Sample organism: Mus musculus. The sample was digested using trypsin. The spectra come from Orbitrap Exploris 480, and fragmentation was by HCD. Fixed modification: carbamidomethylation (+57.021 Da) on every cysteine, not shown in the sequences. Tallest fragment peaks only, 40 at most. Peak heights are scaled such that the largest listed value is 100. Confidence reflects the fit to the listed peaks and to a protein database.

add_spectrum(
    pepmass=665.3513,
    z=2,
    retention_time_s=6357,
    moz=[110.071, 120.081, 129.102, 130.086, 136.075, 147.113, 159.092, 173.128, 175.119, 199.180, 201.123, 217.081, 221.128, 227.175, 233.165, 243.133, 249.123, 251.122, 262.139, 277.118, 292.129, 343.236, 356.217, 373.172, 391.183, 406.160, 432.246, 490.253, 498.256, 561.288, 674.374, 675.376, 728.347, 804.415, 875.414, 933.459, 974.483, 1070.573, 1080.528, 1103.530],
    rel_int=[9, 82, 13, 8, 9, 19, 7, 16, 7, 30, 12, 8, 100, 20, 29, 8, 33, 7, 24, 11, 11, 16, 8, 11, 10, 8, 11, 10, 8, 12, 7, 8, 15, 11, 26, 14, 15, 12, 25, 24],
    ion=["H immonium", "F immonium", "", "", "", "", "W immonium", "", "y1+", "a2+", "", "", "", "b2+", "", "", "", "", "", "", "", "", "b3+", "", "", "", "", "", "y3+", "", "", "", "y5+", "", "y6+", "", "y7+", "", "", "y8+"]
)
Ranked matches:
1. LLEVFTEHWR (very high)
Molecular formula: C63H92N16O16 | Calculated monoisotopic mass: 1328.6877 Da | Cleavages seen: 6 of 9 | Protein's organism: Mus musculus | Order not shown by the fragments: T6-E7, H8-W9
Probably co-isolated: TFFEELAVEDK [z=2] - 147.113 y1+, 249.123 b2+, 262.139 y2+, 391.183 y3+, 490.253 y4+, 561.288 y5+, 674.374 y6+